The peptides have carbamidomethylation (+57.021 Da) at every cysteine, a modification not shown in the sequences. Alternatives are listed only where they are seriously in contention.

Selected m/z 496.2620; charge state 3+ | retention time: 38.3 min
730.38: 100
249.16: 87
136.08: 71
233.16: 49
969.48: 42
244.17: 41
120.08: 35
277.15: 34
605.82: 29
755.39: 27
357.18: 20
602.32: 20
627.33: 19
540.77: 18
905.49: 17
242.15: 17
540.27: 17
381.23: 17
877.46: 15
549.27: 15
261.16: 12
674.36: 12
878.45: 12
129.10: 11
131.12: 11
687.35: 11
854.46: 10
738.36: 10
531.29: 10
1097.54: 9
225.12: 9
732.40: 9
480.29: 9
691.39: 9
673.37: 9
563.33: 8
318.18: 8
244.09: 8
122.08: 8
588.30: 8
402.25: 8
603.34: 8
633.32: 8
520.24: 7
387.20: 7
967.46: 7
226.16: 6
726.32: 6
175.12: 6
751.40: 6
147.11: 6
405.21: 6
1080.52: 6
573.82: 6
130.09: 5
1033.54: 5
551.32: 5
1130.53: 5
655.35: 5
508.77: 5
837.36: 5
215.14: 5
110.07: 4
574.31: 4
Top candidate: IYLQDVQM(+15.99)VHPK (99%)
Formula: C67H107N17O19S | Theoretical neutral mass: 1485.7650 Da | Mass error: -0.5 ppm | Matched intensity: 62% | Bond coverage: 11 of 11 | Protein match: GLIPR1-like protein 2 (GLIPR1L2, Q4G1C9) | Protein positions: 101-112 | Measured neutral mass: 1485.764 Da
What each peak is:
730.38: 100 (?)
249.16: 87 (a2)
136.08: 71 (Imm-Y)
233.16: 49 (?)
969.48: 42 (y8)
244.17: 41 (y2)
120.08: 35 (?)
277.15: 34 (b2)
605.82: 29 (y10²⁺)
755.39: 27 (y6)
357.18: 20 (int LQD)
602.32: 20 (?)
627.33: 19 (y5)
540.77: 18 (y9-NH3²⁺)
905.49: 17 (y8-CH4SO)
242.15: 17 (int LQ)
540.27: 17 (y9-H2O²⁺)
381.23: 17 (y3)
877.46: 15 (?)
549.27: 15 (y9²⁺)
261.16: 12 (?)
674.36: 12 (?)
878.45: 12 (?)
129.10: 11 (y1-H2O)
131.12: 11 (?)
687.35: 11 (y11²⁺)
854.46: 10 (y7)
738.36: 10 (y6-NH3)
531.29: 10 (?)
1097.54: 9 (y9)
225.12: 9 (?)
732.40: 9 (b6)
480.29: 9 (y4)
691.39: 9 (y6-CH4SO)
673.37: 9 (?)
563.33: 8 (y5-CH4SO)
318.18: 8 (?)
244.09: 8 (int QD)
122.08: 8 (?)
588.30: 8 (?)
402.25: 8 (?)
603.34: 8 (?)
633.32: 8 (b5)
520.24: 7 (int YLQD)
387.20: 7 (?)
967.46: 7 (?)
226.16: 6 (y2-H2O)
726.32: 6 (?)
175.12: 6 (?)
751.40: 6 (?)
147.11: 6 (y1)
405.21: 6 (int YLQ)
1080.52: 6 (y9-NH3)
573.82: 6 (y10-CH4SO²⁺)
130.09: 5 (y1-NH3)
1033.54: 5 (y9-CH4SO)
551.32: 5 (?)
1130.53: 5 (?)
655.35: 5 (y11-CH4SO²⁺)
508.77: 5 (?)
837.36: 5 (?)
215.14: 5 (?)
110.07: 4 (Imm-H)
574.31: 4 (?)

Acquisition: Sample species: Homo sapiens. MS2 fragmentation method: HCD.